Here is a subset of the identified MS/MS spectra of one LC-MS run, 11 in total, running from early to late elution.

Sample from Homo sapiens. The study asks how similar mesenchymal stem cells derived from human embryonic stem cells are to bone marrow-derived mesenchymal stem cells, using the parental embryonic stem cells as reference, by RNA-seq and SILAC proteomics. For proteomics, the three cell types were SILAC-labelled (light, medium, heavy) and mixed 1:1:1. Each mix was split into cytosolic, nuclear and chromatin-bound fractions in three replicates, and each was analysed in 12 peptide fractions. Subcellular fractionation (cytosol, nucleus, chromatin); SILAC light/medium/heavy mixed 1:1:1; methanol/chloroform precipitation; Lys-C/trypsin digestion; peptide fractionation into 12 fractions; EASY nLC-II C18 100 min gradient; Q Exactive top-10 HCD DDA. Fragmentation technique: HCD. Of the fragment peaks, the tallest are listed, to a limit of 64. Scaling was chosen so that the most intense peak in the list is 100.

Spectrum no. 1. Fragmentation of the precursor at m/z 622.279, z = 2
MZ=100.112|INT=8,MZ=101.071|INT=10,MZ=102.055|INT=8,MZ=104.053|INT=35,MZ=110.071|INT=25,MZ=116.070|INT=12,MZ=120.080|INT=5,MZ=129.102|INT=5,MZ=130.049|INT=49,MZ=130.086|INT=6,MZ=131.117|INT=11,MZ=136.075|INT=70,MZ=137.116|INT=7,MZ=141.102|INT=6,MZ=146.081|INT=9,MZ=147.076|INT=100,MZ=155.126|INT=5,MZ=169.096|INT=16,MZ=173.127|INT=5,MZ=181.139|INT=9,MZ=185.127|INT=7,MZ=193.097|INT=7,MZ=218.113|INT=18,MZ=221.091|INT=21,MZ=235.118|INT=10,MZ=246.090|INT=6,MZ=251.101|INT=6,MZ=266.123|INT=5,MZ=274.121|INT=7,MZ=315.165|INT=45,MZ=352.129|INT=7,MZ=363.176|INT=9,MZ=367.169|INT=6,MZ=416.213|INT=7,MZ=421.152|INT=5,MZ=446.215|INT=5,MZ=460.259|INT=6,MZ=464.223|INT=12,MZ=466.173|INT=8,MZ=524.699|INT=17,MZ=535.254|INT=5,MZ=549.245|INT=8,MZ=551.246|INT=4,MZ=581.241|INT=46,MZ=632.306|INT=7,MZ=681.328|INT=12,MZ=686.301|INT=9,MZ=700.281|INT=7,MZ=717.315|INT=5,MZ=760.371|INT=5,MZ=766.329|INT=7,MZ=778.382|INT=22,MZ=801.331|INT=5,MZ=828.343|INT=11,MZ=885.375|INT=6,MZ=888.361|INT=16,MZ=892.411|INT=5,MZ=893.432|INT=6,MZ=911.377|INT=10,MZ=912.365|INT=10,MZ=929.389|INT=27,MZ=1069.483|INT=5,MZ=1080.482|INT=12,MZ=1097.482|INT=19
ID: YGMNPHQTPAQ, 99%
Observed mass: 1242.543 Da
Fragment matches: 147.076 (y1); 218.113 (y2); 315.165 (y3); 416.213 (y4); 681.328 (y6); 778.382 (y7); 1080.482 (y10); 221.091 (b2); 352.129 (b3); 466.173 (b4); 700.281 (b6); 828.343 (b7); 929.389 (b8); 1097.482 (b10); 549.245 (b10++); 130.049 (y1-NH3); 760.371 (y7-H2O); 911.377 (b8-H2O); 912.365 (b8-NH3); 193.097 (a2); 1069.483 (a10); 141.102 (int. PA-CO); 169.096 (int. PA); 235.118 (int. PH); 246.090 (int. MN); 266.123 (int. HQ); 363.176 (int. PHQ); 367.169 (int. HQT); 464.223 (int. PHQT); 101.071 (imm(Q)); 104.053 (imm(M)); 110.071 (imm(H)); 136.075 (imm(Y))

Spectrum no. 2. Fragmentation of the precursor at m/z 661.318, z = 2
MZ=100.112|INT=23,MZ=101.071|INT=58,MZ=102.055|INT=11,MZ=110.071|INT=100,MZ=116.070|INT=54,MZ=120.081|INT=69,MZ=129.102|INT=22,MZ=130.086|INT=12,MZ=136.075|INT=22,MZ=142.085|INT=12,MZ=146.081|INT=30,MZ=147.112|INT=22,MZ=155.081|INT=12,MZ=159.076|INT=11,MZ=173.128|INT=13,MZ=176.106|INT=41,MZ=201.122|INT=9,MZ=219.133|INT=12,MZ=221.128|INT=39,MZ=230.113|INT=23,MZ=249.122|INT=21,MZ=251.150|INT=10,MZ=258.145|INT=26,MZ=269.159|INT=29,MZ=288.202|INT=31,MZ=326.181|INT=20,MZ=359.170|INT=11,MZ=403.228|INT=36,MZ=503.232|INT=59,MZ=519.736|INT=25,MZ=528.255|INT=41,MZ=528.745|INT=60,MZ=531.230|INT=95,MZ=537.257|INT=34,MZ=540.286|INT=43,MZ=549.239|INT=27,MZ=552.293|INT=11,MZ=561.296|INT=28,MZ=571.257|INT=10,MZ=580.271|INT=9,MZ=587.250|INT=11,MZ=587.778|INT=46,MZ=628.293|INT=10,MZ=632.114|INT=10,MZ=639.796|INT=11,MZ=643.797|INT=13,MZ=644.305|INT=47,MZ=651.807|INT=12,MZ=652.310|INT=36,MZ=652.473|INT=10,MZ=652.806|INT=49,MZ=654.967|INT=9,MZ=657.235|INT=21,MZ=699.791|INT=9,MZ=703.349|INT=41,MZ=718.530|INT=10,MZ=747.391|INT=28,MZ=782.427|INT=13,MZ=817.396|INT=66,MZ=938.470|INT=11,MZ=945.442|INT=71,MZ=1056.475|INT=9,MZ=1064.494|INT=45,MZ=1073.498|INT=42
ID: FTQQNYHDRL, 99%
Observed mass: 1320.621 Da
Fragment matches: 288.202 (y2); 403.228 (y3); 540.286 (y4); 703.349 (y5); 817.396 (y6); 945.442 (y7); 1073.498 (y8); 537.257 (y8++); 587.778 (y9++); 249.122 (b2); 1056.475 (y8-NH3); 528.255 (y8-H2O++); 528.745 (y8-NH3++); 359.170 (b3-H2O); 587.250 (b9-NH3++); 221.128 (a2); 652.310 (precursor-H2O++); 652.806 (precursor-NH3++); 230.113 (int. TQ); 101.071 (imm(Q)); 110.071 (imm(H)); 120.081 (imm(F)); 136.075 (imm(Y))

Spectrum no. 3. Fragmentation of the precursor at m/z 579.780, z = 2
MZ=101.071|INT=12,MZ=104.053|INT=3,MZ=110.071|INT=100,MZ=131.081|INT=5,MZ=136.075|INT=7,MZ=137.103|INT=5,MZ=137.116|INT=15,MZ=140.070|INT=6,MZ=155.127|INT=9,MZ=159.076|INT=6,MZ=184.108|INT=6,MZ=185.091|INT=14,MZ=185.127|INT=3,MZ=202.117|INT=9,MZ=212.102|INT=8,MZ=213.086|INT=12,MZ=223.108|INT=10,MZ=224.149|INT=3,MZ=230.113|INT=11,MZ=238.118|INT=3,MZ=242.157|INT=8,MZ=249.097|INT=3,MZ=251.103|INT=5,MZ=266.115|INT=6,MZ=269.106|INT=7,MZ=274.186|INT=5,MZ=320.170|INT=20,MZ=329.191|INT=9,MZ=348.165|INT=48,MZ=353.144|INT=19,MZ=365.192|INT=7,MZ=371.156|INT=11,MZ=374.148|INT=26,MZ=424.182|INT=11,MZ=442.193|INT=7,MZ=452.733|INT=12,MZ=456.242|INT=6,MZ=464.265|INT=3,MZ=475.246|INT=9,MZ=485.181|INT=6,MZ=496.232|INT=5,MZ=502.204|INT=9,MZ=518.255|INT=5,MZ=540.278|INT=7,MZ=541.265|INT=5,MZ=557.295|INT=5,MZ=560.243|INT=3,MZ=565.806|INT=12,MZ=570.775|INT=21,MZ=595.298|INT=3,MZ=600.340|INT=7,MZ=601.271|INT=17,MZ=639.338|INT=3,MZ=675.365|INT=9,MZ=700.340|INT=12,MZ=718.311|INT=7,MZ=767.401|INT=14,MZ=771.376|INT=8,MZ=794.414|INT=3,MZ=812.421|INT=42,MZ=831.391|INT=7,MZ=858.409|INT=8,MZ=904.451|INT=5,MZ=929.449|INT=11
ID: QTASAVVQHMS, 99%
Observed mass: 1157.545 Da
Fragment matches: 374.148 (y3); 502.204 (y4); 601.271 (y5); 700.340 (y6); 771.376 (y7); 858.409 (y8); 929.449 (y9); 230.113 (b2); 485.181 (y4-NH3); 212.102 (b2-H2O); 213.086 (b2-NH3); 371.156 (b4-NH3); 442.193 (b5-NH3); 540.278 (b6-H2O); 541.265 (b6-NH3); 639.338 (b7-H2O); 767.401 (b8-H2O); 904.451 (b9-H2O); 452.733 (b9-H2O++); 518.255 (b10-H2O++); 101.071 (a1); 202.117 (a2); 570.775 (precursor-H2O++); 131.081 (int. AS-CO); 159.076 (int. AS); 269.106 (int. HM); 365.192 (int. VQH); 496.232 (int. VQHM); 104.053 (imm(M)); 110.071 (imm(H))

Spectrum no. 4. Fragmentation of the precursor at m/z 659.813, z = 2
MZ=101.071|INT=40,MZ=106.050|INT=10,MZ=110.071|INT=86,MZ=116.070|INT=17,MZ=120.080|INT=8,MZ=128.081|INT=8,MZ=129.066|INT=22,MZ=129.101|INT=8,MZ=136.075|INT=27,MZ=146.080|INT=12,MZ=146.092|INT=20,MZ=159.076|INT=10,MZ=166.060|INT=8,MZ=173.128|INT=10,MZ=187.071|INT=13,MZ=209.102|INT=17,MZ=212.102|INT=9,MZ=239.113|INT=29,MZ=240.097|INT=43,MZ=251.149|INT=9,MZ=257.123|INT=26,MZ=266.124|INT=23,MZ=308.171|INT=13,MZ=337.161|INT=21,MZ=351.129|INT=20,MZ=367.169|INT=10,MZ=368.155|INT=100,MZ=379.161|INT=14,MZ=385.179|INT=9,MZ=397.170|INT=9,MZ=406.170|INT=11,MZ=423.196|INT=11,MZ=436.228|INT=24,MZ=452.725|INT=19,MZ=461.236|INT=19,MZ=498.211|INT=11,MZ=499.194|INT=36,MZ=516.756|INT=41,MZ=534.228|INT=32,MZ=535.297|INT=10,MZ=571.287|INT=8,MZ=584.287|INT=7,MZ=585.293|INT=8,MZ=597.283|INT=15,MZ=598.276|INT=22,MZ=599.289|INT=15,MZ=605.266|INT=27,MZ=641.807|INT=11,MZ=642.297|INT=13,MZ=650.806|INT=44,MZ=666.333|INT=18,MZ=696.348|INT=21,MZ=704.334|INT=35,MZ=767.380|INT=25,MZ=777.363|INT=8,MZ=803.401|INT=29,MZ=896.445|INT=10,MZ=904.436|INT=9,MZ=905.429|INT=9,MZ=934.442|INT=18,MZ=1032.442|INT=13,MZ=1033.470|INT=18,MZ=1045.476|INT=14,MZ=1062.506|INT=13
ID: QQQMVVAHQYS, 99%
Observed mass: 1317.611 Da
Fragment matches: 106.050 (y1); 397.170 (y3); 534.228 (y4); 605.266 (y5); 704.334 (y6); 803.401 (y7); 934.442 (y8); 1062.506 (y9); 257.123 (b2); 385.179 (b3); 379.161 (y3-H2O); 1045.476 (y9-NH3); 239.113 (b2-H2O); 240.097 (b2-NH3); 367.169 (b3-H2O); 368.155 (b3-NH3); 498.211 (b4-H2O); 499.194 (b4-NH3); 597.283 (b5-H2O); 696.348 (b6-H2O); 767.380 (b7-H2O); 904.436 (b8-H2O); 905.429 (b8-NH3); 452.725 (b8-H2O++); 516.756 (b9-H2O++); 101.071 (a1); 650.806 (precursor-H2O++); 209.102 (int. AH); 266.124 (int. HQ); 308.171 (int. VAH); 337.161 (int. AHQ); 436.228 (int. VAHQ); 110.071 (imm(H)); 136.075 (imm(Y))

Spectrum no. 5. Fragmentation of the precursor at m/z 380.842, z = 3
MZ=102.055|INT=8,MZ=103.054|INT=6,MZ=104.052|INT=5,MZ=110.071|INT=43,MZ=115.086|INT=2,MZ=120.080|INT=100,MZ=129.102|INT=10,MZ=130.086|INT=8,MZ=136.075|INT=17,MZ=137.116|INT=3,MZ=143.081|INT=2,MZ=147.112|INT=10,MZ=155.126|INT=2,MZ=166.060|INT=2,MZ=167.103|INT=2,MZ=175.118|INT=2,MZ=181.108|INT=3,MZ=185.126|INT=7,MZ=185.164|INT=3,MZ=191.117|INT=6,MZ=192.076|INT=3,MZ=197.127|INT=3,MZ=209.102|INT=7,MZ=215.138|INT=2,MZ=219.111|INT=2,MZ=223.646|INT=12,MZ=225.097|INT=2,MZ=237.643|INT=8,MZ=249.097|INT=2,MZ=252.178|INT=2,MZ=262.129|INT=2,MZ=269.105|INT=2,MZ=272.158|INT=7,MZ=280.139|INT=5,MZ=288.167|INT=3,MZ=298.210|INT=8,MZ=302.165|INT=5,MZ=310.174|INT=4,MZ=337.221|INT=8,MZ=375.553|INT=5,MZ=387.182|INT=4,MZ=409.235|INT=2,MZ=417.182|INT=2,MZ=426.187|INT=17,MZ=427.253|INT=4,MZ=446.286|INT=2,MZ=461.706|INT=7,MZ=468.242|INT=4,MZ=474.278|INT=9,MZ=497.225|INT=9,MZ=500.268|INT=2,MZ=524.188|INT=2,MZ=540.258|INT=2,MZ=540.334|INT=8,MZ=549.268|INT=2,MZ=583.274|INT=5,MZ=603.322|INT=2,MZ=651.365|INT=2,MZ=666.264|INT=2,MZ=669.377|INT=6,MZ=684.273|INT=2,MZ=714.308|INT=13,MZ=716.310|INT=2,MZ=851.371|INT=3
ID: FAAHMDGTYK, 99%
Observed mass: 1139.504 Da
Fragment matches: 147.112 (y1); 310.174 (y2); 468.242 (y4); 583.274 (y5); 714.308 (y6); 851.371 (y7); 426.187 (y7++); 461.706 (y8++); 497.225 (y9++); 219.111 (b2); 129.102 (y1-H2O); 130.086 (y1-NH3); 417.182 (y7-H2O++); 191.117 (a2); 115.086 (int. AA-CO); 143.081 (int. AA); 181.108 (int. AH-CO); 209.102 (int. AH); 269.105 (int. HM); 280.139 (int. AAH); 104.052 (imm(M)); 110.071 (imm(H)); 120.080 (imm(F)); 136.075 (imm(Y))

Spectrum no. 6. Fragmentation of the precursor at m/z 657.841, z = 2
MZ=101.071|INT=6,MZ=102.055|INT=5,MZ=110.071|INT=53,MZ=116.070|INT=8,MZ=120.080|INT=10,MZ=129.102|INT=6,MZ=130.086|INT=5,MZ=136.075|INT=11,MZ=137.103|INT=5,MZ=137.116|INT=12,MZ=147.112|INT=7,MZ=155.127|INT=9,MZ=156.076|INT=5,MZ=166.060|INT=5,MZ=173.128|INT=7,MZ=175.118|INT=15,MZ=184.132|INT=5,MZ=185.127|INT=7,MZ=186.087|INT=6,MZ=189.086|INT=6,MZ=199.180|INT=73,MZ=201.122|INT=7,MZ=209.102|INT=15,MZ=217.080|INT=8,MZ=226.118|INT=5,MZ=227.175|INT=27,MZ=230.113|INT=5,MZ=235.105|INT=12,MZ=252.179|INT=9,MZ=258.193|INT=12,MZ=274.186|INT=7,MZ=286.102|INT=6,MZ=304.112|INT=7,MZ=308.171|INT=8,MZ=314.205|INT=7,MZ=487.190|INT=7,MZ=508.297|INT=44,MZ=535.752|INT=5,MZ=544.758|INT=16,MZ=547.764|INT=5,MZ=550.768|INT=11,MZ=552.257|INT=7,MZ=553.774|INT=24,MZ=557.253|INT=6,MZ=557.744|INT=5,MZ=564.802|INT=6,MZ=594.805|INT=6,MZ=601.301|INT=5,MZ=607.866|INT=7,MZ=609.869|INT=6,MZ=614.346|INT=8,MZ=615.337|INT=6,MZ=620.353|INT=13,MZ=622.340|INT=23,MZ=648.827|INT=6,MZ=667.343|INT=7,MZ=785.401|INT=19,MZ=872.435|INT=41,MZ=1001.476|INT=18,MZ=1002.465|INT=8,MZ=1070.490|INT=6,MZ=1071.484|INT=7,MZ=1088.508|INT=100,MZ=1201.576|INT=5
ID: LLSESYNPHVR, 99%
Observed mass: 1313.667 Da
Fragment matches: 175.118 (y1); 274.186 (y2); 508.297 (y4); 622.340 (y5); 785.401 (y6); 872.435 (y7); 1001.476 (y8); 1088.508 (y9); 544.758 (y9++); 601.301 (y10++); 227.175 (b2); 314.205 (b3); 1070.490 (y9-H2O); 1071.484 (y9-NH3); 535.752 (y9-H2O++); 199.180 (a2); 173.128 (int. LS-CO); 189.086 (int. SE-CO); 201.122 (int. LS); 217.080 (int. SE); 286.102 (int. SES-H2O); 304.112 (int. SES); 102.055 (imm(E)); 110.071 (imm(H)); 136.075 (imm(Y))

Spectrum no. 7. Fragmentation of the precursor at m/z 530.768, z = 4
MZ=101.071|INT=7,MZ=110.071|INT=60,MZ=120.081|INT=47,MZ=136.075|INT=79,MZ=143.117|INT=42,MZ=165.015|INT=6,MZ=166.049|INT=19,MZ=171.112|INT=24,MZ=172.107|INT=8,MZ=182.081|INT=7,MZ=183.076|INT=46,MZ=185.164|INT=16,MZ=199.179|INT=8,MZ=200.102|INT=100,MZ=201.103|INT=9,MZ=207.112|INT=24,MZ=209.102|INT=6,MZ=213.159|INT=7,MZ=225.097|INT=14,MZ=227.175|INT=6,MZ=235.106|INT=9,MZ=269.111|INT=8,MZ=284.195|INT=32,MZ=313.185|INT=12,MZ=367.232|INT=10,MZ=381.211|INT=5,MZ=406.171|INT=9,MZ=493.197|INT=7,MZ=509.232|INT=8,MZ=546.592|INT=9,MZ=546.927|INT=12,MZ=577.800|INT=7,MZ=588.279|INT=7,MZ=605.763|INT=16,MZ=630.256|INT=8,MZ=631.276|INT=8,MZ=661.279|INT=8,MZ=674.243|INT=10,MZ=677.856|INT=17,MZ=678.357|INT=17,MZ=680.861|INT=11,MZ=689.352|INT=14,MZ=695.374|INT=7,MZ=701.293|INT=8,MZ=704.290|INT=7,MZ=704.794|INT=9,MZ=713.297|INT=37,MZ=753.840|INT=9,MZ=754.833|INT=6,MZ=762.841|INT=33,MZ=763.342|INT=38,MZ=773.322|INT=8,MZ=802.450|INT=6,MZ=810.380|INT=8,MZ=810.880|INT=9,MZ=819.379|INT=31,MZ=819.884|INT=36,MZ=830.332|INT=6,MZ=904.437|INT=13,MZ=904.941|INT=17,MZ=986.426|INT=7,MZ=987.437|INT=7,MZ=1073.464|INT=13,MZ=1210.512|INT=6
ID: AQLGILVSQHSGVEAHSHSY, 99%
Observed mass: 2119.043 Da
Fragment matches: 182.081 (y1); 269.111 (y2); 406.171 (y3); 493.197 (y4); 630.256 (y5); 701.293 (y6); 830.332 (y7); 986.426 (y9); 1073.464 (y10); 1210.512 (y11); 605.763 (y11++); 713.297 (y13++); 762.841 (y14++); 819.379 (y15++); 546.592 (y15+++); 904.437 (y17++); 200.102 (b2); 313.185 (b3); 661.279 (y12-NH3++); 704.290 (y13-H2O++); 704.794 (y13-NH3++); 753.840 (y14-H2O++); 810.380 (y15-H2O++); 810.880 (y15-NH3++); 183.076 (b2-NH3); 172.107 (a2); 143.117 (int. LG-CO); 171.112 (int. LG); 185.164 (int. LV-CO); 199.179 (int. IL-CO); 209.102 (int. AH); 213.159 (int. LV); 225.097 (int. HS); 227.175 (int. IL); 284.195 (int. LGI); 101.071 (imm(Q)); 110.071 (imm(H)); 136.075 (imm(Y)); 546.927 (y15+++ isotope); 763.342 (y14++ isotope); 819.884 (y15++ isotope); 904.941 (y17++ isotope); 987.437 (y9 isotope)

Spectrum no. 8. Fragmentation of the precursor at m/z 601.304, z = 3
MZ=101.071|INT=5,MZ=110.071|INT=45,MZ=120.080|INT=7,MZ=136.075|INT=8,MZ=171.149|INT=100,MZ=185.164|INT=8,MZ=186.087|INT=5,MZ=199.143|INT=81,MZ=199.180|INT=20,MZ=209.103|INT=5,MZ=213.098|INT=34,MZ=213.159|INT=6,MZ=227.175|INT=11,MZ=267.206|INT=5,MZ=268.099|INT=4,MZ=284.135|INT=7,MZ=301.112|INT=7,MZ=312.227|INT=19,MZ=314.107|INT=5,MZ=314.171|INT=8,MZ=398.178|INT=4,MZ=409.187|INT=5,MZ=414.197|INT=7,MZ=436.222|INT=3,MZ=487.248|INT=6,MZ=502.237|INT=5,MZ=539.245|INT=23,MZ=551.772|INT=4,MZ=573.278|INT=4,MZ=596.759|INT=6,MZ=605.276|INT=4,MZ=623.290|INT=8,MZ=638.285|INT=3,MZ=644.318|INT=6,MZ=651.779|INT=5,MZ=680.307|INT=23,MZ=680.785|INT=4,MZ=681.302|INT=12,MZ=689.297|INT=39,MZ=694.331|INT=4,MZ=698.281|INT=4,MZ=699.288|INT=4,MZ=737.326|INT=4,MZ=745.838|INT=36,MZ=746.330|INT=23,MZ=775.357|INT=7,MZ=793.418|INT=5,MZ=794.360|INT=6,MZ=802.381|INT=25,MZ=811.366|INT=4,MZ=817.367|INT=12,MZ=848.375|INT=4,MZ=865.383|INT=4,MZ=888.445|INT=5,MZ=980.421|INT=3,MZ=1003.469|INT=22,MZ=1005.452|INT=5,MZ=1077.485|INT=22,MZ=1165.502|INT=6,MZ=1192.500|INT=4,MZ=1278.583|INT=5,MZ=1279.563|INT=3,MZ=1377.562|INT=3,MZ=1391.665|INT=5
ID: VVILGQDPYHGPNQAHG, 99%
Observed mass: 1800.890 Da
Fragment matches: 213.098 (y2); 284.135 (y3); 623.290 (y6); 680.307 (y7); 817.367 (y8); 409.187 (y8++); 980.421 (y9); 1077.485 (y10); 539.245 (y10++); 1192.500 (y11); 596.759 (y11++); 689.297 (y13++); 745.838 (y14++); 802.381 (y15++); 199.143 (b2); 312.227 (b3); 651.779 (y12-H2O++); 680.785 (y13-NH3++); 737.326 (y14-NH3++); 171.149 (a2); 185.164 (int. VI-CO); 186.087 (int. GQ); 199.180 (int. IL-CO); 209.103 (int. AH); 213.159 (int. VI); 227.175 (int. IL); 301.112 (int. GQD); 398.178 (int. PYH); 414.197 (int. LGQD); 101.071 (imm(Q)); 110.071 (imm(H)); 136.075 (imm(Y))

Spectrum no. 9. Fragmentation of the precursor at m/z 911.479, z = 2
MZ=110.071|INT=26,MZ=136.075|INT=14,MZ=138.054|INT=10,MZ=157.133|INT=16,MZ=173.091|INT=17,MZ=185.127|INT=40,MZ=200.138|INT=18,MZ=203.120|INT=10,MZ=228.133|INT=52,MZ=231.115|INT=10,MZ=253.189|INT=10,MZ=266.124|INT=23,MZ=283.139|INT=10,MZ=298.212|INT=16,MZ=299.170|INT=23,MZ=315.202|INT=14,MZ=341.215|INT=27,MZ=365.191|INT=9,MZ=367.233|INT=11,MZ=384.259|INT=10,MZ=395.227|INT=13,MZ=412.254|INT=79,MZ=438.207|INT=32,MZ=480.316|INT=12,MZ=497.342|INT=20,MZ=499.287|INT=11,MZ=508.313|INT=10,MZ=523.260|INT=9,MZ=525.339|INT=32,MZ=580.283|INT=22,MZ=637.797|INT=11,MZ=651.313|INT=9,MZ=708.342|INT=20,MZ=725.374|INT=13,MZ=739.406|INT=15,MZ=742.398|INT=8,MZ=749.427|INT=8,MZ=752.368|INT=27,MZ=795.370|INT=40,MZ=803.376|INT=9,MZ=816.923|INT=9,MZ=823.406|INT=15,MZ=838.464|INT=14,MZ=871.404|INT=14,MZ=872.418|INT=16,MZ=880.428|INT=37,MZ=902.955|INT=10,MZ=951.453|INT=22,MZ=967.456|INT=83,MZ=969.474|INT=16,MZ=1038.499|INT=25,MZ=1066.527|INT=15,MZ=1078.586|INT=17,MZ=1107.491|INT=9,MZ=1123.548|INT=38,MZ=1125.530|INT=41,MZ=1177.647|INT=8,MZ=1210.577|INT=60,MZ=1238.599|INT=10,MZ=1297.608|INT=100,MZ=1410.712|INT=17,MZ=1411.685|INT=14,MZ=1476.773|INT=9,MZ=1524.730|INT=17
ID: LAINLSSGVSGAGGTVHQPG, 90%
Observed mass: 1820.943 Da
Fragment matches: 173.091 (y2); 438.207 (y4); 752.368 (y8); 823.406 (y9); 880.428 (y10); 967.456 (y11); 1066.527 (y12); 1123.548 (y13); 1210.577 (y14); 1297.608 (y15); 1524.730 (y17); 185.127 (b2); 298.212 (b3); 412.254 (b4); 525.339 (b5); 283.139 (y3-H2O); 395.227 (b4-NH3); 508.313 (b5-NH3); 838.464 (b9-NH3); 816.923 (b18-NH3++); 157.133 (a2); 384.259 (a4); 497.342 (a5); 902.955 (precursor-NH3++); 200.138 (int. IN-CO); 228.133 (int. IN); 266.124 (int. HQ); 299.170 (int. AIN); 341.215 (int. INL); 365.191 (int. VHQ); 110.071 (imm(H))

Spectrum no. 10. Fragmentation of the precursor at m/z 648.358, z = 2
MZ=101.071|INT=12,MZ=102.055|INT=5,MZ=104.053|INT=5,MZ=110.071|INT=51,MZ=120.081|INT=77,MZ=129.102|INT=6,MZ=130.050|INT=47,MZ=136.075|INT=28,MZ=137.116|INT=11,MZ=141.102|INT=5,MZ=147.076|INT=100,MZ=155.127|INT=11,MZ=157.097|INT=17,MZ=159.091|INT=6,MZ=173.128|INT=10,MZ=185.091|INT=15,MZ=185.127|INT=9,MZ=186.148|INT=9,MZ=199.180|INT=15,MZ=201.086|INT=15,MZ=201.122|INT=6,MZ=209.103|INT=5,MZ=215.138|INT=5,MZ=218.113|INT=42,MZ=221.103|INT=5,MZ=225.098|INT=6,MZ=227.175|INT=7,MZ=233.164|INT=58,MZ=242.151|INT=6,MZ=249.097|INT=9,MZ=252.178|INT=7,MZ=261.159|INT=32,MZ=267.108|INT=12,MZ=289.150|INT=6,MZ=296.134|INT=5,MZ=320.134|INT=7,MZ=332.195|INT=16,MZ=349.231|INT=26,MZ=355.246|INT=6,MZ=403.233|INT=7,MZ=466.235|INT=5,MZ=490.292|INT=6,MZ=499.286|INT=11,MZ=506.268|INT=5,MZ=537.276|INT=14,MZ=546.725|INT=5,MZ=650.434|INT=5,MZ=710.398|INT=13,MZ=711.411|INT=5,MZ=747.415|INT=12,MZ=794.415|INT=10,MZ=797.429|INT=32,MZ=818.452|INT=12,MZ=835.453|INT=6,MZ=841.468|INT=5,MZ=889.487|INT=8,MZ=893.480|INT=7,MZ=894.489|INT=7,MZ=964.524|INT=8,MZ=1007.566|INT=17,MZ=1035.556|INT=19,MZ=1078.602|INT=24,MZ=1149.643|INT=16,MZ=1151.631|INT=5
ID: FLAAVAHSPLAAQ, 99%
Observed mass: 1294.701 Da
Fragment matches: 147.076 (y1); 218.113 (y2); 289.150 (y3); 499.286 (y5); 794.415 (y8); 893.480 (y9); 964.524 (y10); 1035.556 (y11); 261.159 (b2); 332.195 (b3); 403.233 (b4); 710.398 (b7); 797.429 (b8); 894.489 (b9); 1007.566 (b10); 1078.602 (b11); 1149.643 (b12); 130.050 (y1-NH3); 201.086 (y2-NH3); 233.164 (a2); 157.097 (int. SP-CO); 185.091 (int. SP); 185.127 (int. LA); 209.103 (int. AH); 225.098 (int. HS); 242.151 (int. AAV); 296.134 (int. AHS); 101.071 (imm(Q)); 110.071 (imm(H)); 120.081 (imm(F))

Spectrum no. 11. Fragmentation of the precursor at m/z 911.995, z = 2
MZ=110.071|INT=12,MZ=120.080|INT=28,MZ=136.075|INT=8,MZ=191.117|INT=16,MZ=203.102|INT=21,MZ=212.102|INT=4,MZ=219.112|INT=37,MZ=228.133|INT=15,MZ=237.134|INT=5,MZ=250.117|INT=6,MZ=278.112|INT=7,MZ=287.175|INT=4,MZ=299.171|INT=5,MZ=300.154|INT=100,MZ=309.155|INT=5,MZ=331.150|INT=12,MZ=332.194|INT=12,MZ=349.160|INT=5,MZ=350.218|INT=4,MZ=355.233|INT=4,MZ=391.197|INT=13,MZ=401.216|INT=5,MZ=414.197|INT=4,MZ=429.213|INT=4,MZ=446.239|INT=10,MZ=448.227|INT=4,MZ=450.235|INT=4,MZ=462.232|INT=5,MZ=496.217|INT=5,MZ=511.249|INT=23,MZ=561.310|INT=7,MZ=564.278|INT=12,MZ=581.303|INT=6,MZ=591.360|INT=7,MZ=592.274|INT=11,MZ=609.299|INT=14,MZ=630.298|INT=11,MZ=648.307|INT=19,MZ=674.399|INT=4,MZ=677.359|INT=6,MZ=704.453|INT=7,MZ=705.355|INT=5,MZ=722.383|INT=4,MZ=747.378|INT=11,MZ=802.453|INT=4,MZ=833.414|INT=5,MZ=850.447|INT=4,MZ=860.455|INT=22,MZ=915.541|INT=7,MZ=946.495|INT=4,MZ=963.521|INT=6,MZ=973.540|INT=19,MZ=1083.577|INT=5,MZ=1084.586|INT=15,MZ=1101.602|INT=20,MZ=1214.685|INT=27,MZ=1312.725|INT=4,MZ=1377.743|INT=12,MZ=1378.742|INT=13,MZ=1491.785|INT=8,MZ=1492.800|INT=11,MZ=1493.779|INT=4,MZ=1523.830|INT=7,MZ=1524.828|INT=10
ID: FALNYLQLLVHPNPPS, 99%
Observed mass: 1821.975 Da
Fragment matches: 203.102 (y2); 300.154 (y3); 414.197 (y4); 511.249 (y5); 648.307 (y6); 747.378 (y7); 860.455 (y8); 973.540 (y9); 1101.602 (y10); 1214.685 (y11); 1377.743 (y12); 1491.785 (y13); 219.112 (b2); 332.194 (b3); 446.239 (b4); 609.299 (b5); 722.383 (b6); 850.447 (b7); 963.521 (b8); 1312.725 (b11); 1523.830 (b13); 630.298 (y6-H2O); 1083.577 (y10-H2O); 1084.586 (y10-NH3); 429.213 (b4-NH3); 592.274 (b5-NH3); 705.355 (b6-NH3); 833.414 (b7-NH3); 946.495 (b8-NH3); 191.117 (a2); 581.303 (a5); 212.102 (int. PN); 228.133 (int. LN); 237.134 (int. VH); 250.117 (int. NY-CO); 278.112 (int. NY); 299.171 (int. ALN); 309.155 (int. PNP); 349.160 (int. HPN); 350.218 (int. LVH); 355.233 (int. LQL); 391.197 (int. LNY); 448.227 (int. VHPN); 462.232 (int. ALNY); 110.071 (imm(H)); 120.080 (imm(F)); 136.075 (imm(Y)); 1378.742 (y12 isotope); 1492.800 (y13 isotope); 1524.828 (b13 isotope)